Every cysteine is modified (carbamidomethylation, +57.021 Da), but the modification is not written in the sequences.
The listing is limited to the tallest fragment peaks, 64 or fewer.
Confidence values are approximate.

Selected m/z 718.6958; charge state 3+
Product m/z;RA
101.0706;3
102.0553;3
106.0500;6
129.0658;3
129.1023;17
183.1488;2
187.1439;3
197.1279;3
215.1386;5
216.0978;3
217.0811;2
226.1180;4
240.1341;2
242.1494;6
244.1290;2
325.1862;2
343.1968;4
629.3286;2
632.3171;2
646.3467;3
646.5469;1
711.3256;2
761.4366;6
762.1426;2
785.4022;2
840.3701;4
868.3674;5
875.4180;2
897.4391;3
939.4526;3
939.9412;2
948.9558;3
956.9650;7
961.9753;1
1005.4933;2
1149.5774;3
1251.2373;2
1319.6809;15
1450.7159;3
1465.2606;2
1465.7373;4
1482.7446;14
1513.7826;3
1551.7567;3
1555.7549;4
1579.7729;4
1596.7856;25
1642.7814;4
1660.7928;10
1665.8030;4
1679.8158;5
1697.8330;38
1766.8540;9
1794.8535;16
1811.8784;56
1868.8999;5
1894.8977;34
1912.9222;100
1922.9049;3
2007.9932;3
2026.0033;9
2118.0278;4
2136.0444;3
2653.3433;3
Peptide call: GAITNTNYGICLDSRRSKQ (very strong)
Modifications: only the fixed ones
Matched intensity: 73%
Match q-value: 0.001
Annotation: a2 (101.07), b2 (129.07), internal-IT-CO (187.14), internal-IT-H2O (197.13), internal-IT (215.14), internal-TN (216.10), b3 (242.15), b4-H2O (325.19), b4 (343.20), y6 (761.44), y15-H2O++ (897.44), y16++ (956.97), b10 (1005.49), y9 (1149.58), y11 (1319.68), y12 (1482.74), y13-NH3 (1579.77), y13 (1596.79), y14-H2O (1679.82), y14 (1697.83), y15-NH3 (1794.85), y15 (1811.88), y16-H2O (1894.90), y16 (1912.92), b18 (2007.99), y17 (2026.00)

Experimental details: Organism of origin: Mus musculus. Sample details: material: pancreas; extract: peptides, guanidine HCl extraction and solid phase extraction, reduced and alkylated. The peptides went into the measurement without being digested by a protease. Which instrument? Q Exactive.